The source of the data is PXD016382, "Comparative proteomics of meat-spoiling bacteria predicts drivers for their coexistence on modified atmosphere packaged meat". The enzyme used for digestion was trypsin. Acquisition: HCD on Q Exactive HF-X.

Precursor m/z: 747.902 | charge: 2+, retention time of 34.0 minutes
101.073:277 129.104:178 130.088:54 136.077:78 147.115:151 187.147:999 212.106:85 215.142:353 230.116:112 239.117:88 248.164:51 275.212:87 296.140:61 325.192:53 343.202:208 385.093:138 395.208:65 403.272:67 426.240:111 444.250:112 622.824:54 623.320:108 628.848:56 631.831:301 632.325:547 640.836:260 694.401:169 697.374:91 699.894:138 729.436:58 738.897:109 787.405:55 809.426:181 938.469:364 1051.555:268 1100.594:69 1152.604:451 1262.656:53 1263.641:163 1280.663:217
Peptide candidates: {"TIQTLEDYQQKK": "high"}
PTMs: none; Formula: C65H107N17O23; Calculated mass: 1493.7726 Da; Bonds covered: 10 of 11; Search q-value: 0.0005; Source protein: Uncharacterized protein (CKN69_01465, A0A2R7ZYL4); Organism: Carnobacterium divergens; Observed mass: 1493.789 Da
Labelled peaks: 187.147: a2+, 632.325: y10-NH3++, 1152.604: y9+, 938.469: y7+, 215.142: b2+, 631.831: y10-H2O++, 101.073: imm. Q, 1051.555: y8+, 640.836: y10++, 1280.663: y10+, 343.202: b3+, 809.426: y6+, 129.104: y1-H2O+, 694.401: y5+, 1263.641: y10-NH3+, 147.115: y1+, 444.250: b4+, 230.116: QT internal, 426.240: b4-H2O+, 738.897: prec-H2O++, 697.374: y11++, 275.212: y2+, 212.106: QT-H2O internal, 136.077: imm. Y, 403.272: y3+, 130.088: y1-NH3+, 1262.656: y10-H2O+, 325.192: b3-H2O+